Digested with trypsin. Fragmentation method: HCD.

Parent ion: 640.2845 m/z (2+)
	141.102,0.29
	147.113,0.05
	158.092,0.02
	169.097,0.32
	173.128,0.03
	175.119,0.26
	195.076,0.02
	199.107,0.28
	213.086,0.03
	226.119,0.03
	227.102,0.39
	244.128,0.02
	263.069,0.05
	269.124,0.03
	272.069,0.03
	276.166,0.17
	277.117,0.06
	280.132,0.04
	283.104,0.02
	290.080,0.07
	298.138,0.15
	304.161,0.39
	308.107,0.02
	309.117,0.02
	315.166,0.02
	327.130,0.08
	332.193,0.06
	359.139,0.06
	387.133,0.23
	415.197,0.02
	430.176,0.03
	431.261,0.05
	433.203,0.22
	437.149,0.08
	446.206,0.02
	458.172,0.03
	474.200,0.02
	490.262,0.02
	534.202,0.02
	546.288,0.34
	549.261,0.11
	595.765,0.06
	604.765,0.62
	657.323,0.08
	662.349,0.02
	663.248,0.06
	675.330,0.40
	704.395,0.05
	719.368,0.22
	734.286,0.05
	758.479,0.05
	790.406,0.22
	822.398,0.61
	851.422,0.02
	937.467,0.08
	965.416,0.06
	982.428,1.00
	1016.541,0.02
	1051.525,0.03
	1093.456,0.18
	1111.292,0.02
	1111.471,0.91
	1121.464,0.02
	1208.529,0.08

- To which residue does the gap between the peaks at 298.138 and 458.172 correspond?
  Between the peaks lies a gap of 160.034, matching cysteine (C) with carbamidomethylation, for which the residue mass is 160.031.

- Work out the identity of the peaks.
  175.119 y1+; 304.161 y2+; 433.203 y3+; 546.288 y4+; 675.330 y5+; 822.398 y6+; 982.428 y7+; 1111.471 y8+; 1208.529 y9+; 604.765 y9++; 169.097 b2+; 298.138 b3+; 458.172 b4+; 734.286 b6+; 158.092 y1-NH3+; 415.197 y3-H2O+; 657.323 y5-H2O+; 1093.456 y8-H2O+; 595.765 y9-H2O++; 280.132 b3-H2O+; 141.102 a2+; 430.176 a4+; 199.107 int PE-CO; 227.102 int PE; 272.069 int EC(cam)-H2O; 277.117 int FE; 290.080 int EC(cam); 308.107 int C(cam)F; 387.133 int PEC(cam); 437.149 int EC(cam)F; 534.202 int PEC(cam)F; 663.248 int PEC(cam)FE

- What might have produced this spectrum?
  APEC(cam)FEIEER, 99%

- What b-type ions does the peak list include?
  b2, b3, b4 and b6.

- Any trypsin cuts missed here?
  It has none.

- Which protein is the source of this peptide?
  NAD-binding malic protein (AZI86_14800, A0A150WKC2, Bdellovibrio bacteriovorus), residues 148 to 157; it is shared, with other genes numbering 3.

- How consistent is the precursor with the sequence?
  Computed m/z 640.2848, giving -0.5 ppm error.